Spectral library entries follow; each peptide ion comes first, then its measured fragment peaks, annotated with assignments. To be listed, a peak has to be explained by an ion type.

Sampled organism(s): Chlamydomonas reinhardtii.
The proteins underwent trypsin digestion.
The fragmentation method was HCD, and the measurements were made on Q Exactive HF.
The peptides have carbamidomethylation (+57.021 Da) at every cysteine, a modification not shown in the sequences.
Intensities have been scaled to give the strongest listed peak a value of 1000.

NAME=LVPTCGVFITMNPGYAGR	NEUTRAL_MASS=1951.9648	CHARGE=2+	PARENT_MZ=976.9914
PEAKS
peak(1740.824, 111) y16
peak(1643.770, 61) y15
peak(1542.718, 169) y14
peak(1382.694, 271) y13
peak(1325.676, 132) y12
peak(1226.600, 1000) y11
peak(1079.531, 468) y10
peak(966.446, 816) y9
peak(870.913, 94) y16²⁺
peak(865.397, 283) y8
peak(734.357, 267) y7
peak(662.296, 220) internal-PTCGVF
peak(628.309, 69) b6
peak(620.315, 542) y6
peak(515.229, 363) internal-PTCGV
peak(464.195, 87) internal-CGVF
peak(418.174, 64) internal-TCGV
peak(416.159, 291) internal-PTCG
peak(389.182, 49) internal-PGYA
peak(359.138, 181) internal-PTC
peak(341.127, 258) internal-PTC-H2O
peak(317.128, 284) internal-CGV
peak(303.179, 132) y3
peak(262.085, 51) internal-TC
peak(232.140, 90) y2
peak(218.060, 73) internal-CG
peak(215.139, 67) internal-IT
peak(213.160, 108) b2
peak(199.108, 249) internal-PT
peak(187.144, 124) internal-IT-CO
peak(185.165, 278) a2
peak(181.097, 90) internal-PT-H2O
peak(175.119, 151) y1
peak(171.113, 213) internal-PT-CO
peak(136.076, 148) imm Y
peak(133.043, 104) imm C(cam)
peak(120.081, 134) imm F
Estimated probability: 99%

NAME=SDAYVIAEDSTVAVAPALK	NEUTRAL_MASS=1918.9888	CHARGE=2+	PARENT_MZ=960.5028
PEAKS
peak(1271.694, 310) y13
peak(1200.640, 169) y12
peak(669.426, 223) y7
peak(536.236, 410) b5
peak(508.238, 180) a5
peak(499.325, 596) y5
peak(437.163, 427) b4
peak(428.287, 953) y4
peak(409.170, 225) a4
peak(274.103, 781) b3
peak(260.197, 163) y2
peak(240.135, 228) internal-APA
peak(203.066, 167) b2
peak(147.113, 388) y1
peak(136.076, 651) imm Y
peak(130.086, 293) y1-NH3
peak(129.102, 1000) y1-H2O
peak(101.108, 173) imm K
Estimated probability: 99%

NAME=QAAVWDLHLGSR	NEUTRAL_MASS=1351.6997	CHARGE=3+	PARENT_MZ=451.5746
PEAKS
peak(797.422, 330) y7
peak(766.380, 155) b7-H2O
peak(682.394, 279) y6
peak(653.304, 359) b6-H2O
peak(569.317, 500) y5
peak(492.254, 385) y8²⁺
peak(483.742, 315) y8-NH3²⁺
peak(432.257, 898) y4
peak(399.217, 152) y7²⁺
peak(352.196, 171) b4-H2O
peak(341.703, 263) y6²⁺
peak(319.172, 557) y3
peak(302.113, 174) internal-WD
peak(285.161, 543) y5²⁺
peak(254.112, 86) b3-NH3
peak(253.130, 165) b3-H2O
peak(251.151, 328) internal-LH
peak(223.156, 93) internal-LH-CO
peak(182.092, 217) b2-H2O
peak(175.119, 443) y1
peak(172.107, 89) a2
peak(159.092, 562) imm W
peak(158.093, 96) y1-NH3
peak(110.072, 1000) imm H
peak(101.071, 183) a1
Estimated probability: 99%